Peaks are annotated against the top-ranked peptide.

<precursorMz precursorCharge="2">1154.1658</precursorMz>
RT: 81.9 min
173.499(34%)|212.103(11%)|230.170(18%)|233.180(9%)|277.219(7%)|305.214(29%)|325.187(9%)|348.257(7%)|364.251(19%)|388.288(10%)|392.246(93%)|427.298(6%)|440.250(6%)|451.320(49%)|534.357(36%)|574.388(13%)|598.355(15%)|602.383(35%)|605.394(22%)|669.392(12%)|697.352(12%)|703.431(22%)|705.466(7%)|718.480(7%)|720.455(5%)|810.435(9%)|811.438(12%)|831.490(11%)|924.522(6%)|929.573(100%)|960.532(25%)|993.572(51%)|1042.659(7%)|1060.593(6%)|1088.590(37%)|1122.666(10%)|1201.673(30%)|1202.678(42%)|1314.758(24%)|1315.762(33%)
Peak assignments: 451.320 y1, 598.355 y2, 669.392 y3, 993.572 y6, 392.246 b1, 602.383 b3, 703.431 b4, 831.490 b5, 960.532 b6, 1088.590 b7, 1201.673 b8, 1314.758 b9, 534.357 y2-CH4SO, 605.394 y3-CH4SO, 718.480 y4-CH4SO, 929.573 y6-CH4SO, 1042.659 y7-CH4SO, 364.251 a1, 574.388 a3, 1060.593 a7, 212.103 internal PN, 325.187 internal IPN, 440.250 internal PLTQ, 697.352 internal PLTQEQ, 305.214 cleaved tag, 1202.678 b8 13C, 1315.762 b9 13C
Peptide matches:
* [TMTpro]-SPLTQEQLIPNLAM[Oxidation]K[TMTpro] | 0.99
Explained intensity: 84%
Protein: E3 ubiquitin-protein ligase CHIP (Stub1, A6HD62)
Protein's organism: Rattus norvegicus
Order not fixed by the main ion series: P2-L3, P10-L12

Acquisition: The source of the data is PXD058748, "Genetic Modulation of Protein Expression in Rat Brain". Material from Rattus norvegicus was analysed. Sample conditions: material: whole brain. Digestion enzyme: trypsin. The spectra come from Orbitrap Fusion, and fragmentation was by HCD.